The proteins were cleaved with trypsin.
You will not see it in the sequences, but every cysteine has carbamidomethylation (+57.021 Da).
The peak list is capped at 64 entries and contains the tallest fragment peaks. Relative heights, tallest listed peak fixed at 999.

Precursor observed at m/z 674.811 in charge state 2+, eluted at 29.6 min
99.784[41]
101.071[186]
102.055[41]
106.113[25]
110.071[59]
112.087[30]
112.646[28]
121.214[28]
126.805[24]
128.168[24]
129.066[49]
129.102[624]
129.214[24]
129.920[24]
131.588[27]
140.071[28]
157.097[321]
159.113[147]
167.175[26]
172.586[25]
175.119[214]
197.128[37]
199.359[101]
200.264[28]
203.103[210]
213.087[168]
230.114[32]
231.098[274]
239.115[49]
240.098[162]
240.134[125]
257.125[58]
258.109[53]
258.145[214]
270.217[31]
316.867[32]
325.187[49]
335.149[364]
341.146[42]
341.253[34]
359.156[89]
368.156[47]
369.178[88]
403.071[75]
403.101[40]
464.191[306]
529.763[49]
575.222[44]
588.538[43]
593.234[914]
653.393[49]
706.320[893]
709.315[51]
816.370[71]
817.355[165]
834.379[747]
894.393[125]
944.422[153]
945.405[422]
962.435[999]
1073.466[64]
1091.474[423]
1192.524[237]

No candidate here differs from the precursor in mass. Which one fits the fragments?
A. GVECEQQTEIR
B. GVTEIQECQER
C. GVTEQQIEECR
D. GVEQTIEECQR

Candidate C, GVTEQQIEECR. For the b and y ions, the match counts are 4 for A, 6 for B, 11 for C and 4 for D.

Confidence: 99%
Fragment assignments: 101.071 [imm(Q)]; 102.055 [imm(E)]; 112.087 [imm(R-NH3)]; 129.102 [a2]; 157.097 [b2]; 175.119 [y1]; 203.103 [TE-CO internal]; 213.087 [TE-H2O internal]; 230.114 [EQ-CO internal]; 231.098 [TE internal]; 240.098 [EQ-H2O internal]; 240.134 [b3-H2O]; 257.125 [QQ internal]; 258.109 [EQ internal]; 258.145 [b3]; 335.149 [y2]; 341.146 [TEQ-H2O internal]; 359.156 [TEQ internal]; 369.178 [b4-H2O]; 464.191 [y3]; 575.222 [y4-H2O]; 593.234 [y4]; 706.320 [y5]; 816.370 [y6-H2O]; 817.355 [y6-NH3]; 834.379 [y6]; 944.422 [y7-H2O]; 945.405 [y7-NH3]; 962.435 [y7]; 1073.466 [y8-H2O]; 1091.474 [y8]; 1192.524 [y9]